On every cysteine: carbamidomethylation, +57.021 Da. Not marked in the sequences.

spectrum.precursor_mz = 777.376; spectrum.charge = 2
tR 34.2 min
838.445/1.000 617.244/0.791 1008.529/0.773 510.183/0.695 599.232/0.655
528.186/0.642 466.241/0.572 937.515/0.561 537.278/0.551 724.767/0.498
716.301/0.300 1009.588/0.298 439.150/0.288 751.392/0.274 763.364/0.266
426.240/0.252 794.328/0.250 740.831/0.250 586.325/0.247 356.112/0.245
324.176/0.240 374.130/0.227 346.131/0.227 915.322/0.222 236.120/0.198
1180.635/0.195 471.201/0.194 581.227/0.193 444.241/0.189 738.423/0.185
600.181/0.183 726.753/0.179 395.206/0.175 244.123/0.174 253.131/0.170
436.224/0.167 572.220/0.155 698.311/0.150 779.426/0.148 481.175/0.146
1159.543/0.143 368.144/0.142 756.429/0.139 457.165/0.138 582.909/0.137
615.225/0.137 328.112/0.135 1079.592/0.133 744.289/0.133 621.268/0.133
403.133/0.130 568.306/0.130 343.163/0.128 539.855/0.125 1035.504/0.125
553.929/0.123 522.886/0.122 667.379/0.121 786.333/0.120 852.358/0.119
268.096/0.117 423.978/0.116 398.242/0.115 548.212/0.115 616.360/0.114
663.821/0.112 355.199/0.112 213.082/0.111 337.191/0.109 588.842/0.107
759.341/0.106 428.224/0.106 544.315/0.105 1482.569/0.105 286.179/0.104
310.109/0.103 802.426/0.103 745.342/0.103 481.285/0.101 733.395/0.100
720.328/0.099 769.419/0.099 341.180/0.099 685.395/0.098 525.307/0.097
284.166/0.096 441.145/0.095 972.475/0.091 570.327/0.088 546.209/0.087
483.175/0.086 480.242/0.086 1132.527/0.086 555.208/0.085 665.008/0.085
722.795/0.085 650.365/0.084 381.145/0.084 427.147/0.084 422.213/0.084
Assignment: EDETAAVSTIAAAAPH [high]
Elemental formula: C65H104N18O26
Calculated mass: 1552.7369 Da
Share of listed intensity explained: 31%
Bonds covered: 10 of 15
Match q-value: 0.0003
Taxon: Flavobacterium johnsoniae
Peak annotations: 253.131 [y2], 286.179 [internal-TIA], 346.131 [a3], 356.112 [b3-H2O], 395.206 [y4], 457.165 [b4-H2O], 466.241 [y5], 537.278 [y6], 546.209 [b5], 599.232 [b6-H2O], 617.244 [b6], 650.365 [y7], 698.311 [b7-H2O], 733.395 [y8-H2O], 838.445 [y9], 937.515 [y10], 1079.592 [y12], 1159.543 [b12], 1180.635 [y13]

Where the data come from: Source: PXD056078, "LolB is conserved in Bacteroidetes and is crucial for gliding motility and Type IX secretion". The biological source of the sample is Flavobacterium johnsoniae. The proteins were cleaved with trypsin. The mass spectrometer was timsTOF Pro.